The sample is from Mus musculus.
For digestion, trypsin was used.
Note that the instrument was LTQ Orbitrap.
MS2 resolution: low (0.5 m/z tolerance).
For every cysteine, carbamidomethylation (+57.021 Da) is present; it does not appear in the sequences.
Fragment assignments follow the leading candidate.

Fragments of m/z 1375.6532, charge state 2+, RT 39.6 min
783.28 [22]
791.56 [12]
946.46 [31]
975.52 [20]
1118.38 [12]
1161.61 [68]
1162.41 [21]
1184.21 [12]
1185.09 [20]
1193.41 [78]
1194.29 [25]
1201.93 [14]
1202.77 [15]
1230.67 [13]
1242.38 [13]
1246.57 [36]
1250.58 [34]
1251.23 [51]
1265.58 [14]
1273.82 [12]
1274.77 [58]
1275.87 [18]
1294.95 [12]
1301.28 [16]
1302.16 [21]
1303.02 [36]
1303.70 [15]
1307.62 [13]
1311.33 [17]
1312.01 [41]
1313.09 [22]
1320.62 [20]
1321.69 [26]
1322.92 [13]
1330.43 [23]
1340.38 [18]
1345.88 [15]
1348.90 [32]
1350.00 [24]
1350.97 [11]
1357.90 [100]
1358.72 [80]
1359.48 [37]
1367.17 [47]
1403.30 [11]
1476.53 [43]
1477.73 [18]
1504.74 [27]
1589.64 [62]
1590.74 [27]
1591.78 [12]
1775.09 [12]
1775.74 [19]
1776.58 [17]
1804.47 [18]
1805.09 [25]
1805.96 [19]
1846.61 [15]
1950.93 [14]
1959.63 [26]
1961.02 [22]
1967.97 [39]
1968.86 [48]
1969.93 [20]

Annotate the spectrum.
791.56 (y8), 975.52 (y10 +AL), 1161.61 (y12 +GE), 1274.77 (y13 +I), 1504.74 (y15 +TE), 1805.09 (y18 +GNE), 1967.97 (y19 +Y), 1193.41 (y23^2+), 1250.58 (y24^2+ +D), 783.28 (b7), 946.46 (b8 +Y), 1246.57 (b11 +GNE), 1476.53 (b13 +TE), 1589.64 (b14 +I), 1775.74 (b16 +GE), 1846.61 (b17 +A), 1230.67 (b23^2+), 1950.93 (y19-17), 1330.43 (b12-17), 1275.87 (y13 isotope), 1477.73 (b13 isotope), 1590.74 (b14 isotope), 1776.58 (b16 isotope), 1805.96 (y18 isotope), 1968.86 (y19 isotope)

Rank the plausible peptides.
HIDCASVYGNETEIGEALKESVGSGK
Reliability: 99%
Could also be: nothing close

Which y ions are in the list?
y8, y10, y12, y13, y15, y18, y19, y23 and y24.

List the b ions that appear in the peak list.
b7, b8, b11, b13, b14, b16, b17 and b23.

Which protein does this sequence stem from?
Aldo-keto reductase family 1 member A1 (Akr1a1, Q9JII6), residues 43 to 68; the same sequence is also encoded elsewhere (other genes: 1).